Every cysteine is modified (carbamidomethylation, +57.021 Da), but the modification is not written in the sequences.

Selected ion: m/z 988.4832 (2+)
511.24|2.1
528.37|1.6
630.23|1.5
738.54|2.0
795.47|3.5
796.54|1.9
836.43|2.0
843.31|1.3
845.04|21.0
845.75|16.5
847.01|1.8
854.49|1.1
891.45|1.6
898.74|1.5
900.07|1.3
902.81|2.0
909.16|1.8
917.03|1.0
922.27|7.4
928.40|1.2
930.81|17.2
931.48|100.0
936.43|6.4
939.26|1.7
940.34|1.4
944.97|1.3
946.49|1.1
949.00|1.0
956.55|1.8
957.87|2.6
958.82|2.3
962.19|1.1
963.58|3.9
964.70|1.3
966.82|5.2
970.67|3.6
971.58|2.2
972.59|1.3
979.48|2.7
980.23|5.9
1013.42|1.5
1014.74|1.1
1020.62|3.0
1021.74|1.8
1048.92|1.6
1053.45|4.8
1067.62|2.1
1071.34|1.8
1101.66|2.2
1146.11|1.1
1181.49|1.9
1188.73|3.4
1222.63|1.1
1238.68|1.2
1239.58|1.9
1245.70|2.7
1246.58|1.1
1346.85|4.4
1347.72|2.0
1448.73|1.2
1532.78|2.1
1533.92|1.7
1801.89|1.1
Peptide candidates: {"N(+0.98)GDRGETGPAGPAGPIGPAGAR": "fairly confident"}
Monoisotopic mass: 1974.9508 Da; Protein match: Collagen alpha-1(I) chain (Col1a1, P11087); Residues whose order the peaks leave open: G2-D3, G5-E6, P9-A10, P12-A13, G14-I16, G17-A21
Annotated peaks: 528.37 is y6, 795.47 is y9 +GPI, 963.58 is y11 +PA, 1020.62 is y12 +G, 1188.73 is y14 +PA, 1245.70 is y15 +G, 1346.85 is y16 +T, 1532.78 is y18 +GE, 845.04 is y19^2+ +R, 930.81 is y21^2+ +GD, 1013.42 is b11, 1448.73 is b16, 1801.89 is b21, 979.48 is prec-H2O^2+, 796.54 is y9 13C, 964.70 is y11 13C, 1021.74 is y12 13C, 1246.58 is y15 13C, 1347.72 is y16 13C, 1533.92 is y18 13C

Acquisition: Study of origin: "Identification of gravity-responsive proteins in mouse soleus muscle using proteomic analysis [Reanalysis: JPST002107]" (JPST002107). Organism of origin: Mus musculus. Sample conditions: strain: C57BL/6J; material: soleus muscle; treatment: hindlimb unloading. Enzyme used for proteolysis: trypsin. The instrument in this experiment was LTQ Orbitrap Elite. Expect fragment mass errors of up to 0.5 m/z.